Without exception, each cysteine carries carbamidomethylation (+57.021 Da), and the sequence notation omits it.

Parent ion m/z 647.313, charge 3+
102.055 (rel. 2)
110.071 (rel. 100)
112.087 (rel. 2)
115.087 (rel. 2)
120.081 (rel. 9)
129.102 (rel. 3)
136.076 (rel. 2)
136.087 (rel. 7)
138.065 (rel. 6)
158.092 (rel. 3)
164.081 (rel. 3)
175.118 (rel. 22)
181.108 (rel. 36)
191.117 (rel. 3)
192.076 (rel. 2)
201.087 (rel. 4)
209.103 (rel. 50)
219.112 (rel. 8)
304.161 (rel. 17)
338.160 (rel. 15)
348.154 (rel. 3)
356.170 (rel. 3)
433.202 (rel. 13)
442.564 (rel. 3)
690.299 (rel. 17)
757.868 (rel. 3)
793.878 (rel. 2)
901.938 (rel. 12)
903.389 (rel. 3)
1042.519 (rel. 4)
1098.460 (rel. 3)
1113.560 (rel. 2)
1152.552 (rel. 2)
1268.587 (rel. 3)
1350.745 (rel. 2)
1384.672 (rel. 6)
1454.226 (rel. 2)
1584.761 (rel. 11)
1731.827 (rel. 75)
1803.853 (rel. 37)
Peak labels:
175.118  y1 +R
304.161  y2 +E
433.202  y3 +E
690.299  y6 +AAD
1384.672  y13
1584.761  y15 +AE
1731.827  y16 +F
901.938  y17^2 +A
209.103  b2 +HA
356.170  b3 +F
158.092  y1-NH3
1268.587  y12-NH3
338.160  b3-H2O
181.108  a2
191.117  internal AF-CO
201.087  internal AE
219.112  internal AF
348.154  internal FAE
102.055  immonium E
110.071  immonium H
112.087  immonium R-NH3
120.081  immonium F
Candidates:
  HAFAEVGIGRPDAADEER (0.90)
Elemental formula: C82H126N26O29
Monoisotopic mass: 1938.9184 Da
Backbone bonds with an ion: 8 of 17
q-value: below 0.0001
Source protein: Ferredoxin (HMPREF9195_00254, A0AA87NU58)
Residues: 129-146
Precursor neutral mass: 1938.917 Da
Stretches of unproven order: A4-E5, V6-D12, A13-D15

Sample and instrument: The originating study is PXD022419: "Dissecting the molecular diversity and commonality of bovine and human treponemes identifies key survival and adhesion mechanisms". Sample conditions: material: cell pellet. Proteolysis was carried out with trypsin. MS used: Q Exactive.